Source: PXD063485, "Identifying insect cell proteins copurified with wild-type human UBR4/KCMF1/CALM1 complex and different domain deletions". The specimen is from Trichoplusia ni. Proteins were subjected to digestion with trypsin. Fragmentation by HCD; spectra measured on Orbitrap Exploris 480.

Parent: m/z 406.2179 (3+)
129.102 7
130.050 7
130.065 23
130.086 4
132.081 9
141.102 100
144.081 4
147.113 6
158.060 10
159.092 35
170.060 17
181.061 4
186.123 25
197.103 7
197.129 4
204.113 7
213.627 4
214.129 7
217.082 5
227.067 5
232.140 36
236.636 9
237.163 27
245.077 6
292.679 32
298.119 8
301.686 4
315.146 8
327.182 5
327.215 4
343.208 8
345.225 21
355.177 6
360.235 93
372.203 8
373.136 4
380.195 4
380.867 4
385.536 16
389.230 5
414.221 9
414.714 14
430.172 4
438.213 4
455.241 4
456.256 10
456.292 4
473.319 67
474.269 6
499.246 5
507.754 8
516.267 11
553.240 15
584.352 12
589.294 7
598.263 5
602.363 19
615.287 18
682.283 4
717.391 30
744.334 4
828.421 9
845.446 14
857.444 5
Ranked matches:
1. [+57.0215]-KWQDELGRK, probability 0.70
2. K[+57.0215]WQDELGRK, probability 0.20
Positional isomers that this scan does not fully resolve.
Protein: 60S ribosomal protein L3 (LOC113506956, A0A7E5WYP5) | Position in protein: 136-144 | Protein's organism: Trichoplusia ni | Precursor neutral mass: 1215.632 Da
Marked peaks under the best match:
ion	m/z
y1-H2O	129.102
y1-NH3	130.086
y1	147.113
imm(W)	159.092
b1	186.123
internal GR	214.129
internal DE-CO	217.082
internal DE-H2O	227.067
y4 2+	237.163
internal DE	245.077
y5-H2O 2+	292.679
y5 2+	301.686
internal WQ	315.146
internal LGR	327.215
y3-NH3	343.208
b2-NH3	355.177
y3	360.235
b2	372.203
internal QDE	373.136
y7-H2O 2+	414.221
y7-NH3 2+	414.714
internal WQD	430.172
internal ELGR	456.256
y4-NH3	456.292
y4	473.319
y8-NH3 2+	507.754
y8 2+	516.267
y5-H2O	584.352
b4-NH3	598.263
y5	602.363
b4	615.287
y6	717.391
b5	744.334
y7-NH3	828.421
y7	845.446